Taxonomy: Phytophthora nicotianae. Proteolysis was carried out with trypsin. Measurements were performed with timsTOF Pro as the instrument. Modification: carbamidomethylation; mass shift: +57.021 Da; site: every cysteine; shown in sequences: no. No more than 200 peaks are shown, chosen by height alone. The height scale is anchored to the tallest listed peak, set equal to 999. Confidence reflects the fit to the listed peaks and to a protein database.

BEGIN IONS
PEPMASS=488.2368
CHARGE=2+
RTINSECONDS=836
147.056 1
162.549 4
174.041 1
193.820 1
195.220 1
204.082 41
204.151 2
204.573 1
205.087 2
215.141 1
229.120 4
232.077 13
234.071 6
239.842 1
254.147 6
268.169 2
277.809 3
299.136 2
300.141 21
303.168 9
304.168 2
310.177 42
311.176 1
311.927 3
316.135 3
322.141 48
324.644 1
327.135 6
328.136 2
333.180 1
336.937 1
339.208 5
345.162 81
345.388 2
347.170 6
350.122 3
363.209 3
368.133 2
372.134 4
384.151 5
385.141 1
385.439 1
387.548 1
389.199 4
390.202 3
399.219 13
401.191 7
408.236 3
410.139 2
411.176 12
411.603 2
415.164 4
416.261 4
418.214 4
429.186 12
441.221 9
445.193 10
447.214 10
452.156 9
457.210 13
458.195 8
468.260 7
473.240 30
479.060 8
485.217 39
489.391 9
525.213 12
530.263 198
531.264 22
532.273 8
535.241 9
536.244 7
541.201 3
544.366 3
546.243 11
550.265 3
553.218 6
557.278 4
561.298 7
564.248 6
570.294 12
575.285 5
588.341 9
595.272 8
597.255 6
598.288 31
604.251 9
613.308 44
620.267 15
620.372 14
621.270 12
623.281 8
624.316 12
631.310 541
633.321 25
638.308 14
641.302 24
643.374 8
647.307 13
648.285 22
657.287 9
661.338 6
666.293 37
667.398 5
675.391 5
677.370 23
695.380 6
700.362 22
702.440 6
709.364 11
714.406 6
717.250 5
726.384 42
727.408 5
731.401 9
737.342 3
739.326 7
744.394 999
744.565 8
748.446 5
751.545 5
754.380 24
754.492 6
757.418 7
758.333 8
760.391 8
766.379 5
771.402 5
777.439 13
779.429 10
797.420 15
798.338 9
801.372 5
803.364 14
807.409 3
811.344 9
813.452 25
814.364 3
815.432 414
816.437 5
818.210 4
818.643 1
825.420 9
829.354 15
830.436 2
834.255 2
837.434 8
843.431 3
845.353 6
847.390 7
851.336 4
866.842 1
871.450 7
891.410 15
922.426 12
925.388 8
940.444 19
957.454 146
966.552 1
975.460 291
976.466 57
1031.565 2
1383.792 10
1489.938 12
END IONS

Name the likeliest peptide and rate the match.
  CALTGYYK (secure)

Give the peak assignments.
* 204.082 = a2
* 205.087 = a2 isotope
* 215.141 = internal LT
* 232.077 = b2
* 310.177 = y2
* 322.141 = internal TGY
* 327.135 = internal YY
* 328.136 = internal YY isotope
* 345.162 = b3
* 473.240 = y3
* 485.217 = b5-H2O
* 530.263 = y4
* 531.264 = y4 isotope
* 631.310 = y5
* 648.285 = b6-H2O
* 666.293 = b6
* 726.384 = y6-H2O
* 744.394 = y6
* 797.420 = y7-H2O
* 811.344 = b7-H2O
* 815.432 = y7
* 816.437 = y7 isotope
* 829.354 = b7
* 975.460 = parent
* 976.466 = parent isotope

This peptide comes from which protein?
Cytochrome c1 (AM587_10009228, A0A0W8CW94), residues 274 to 281; number of other genes with the same peptide: 3.

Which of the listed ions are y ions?
y2, y3, y4, y5, y6 and y7.

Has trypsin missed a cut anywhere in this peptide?
No missed cleavages.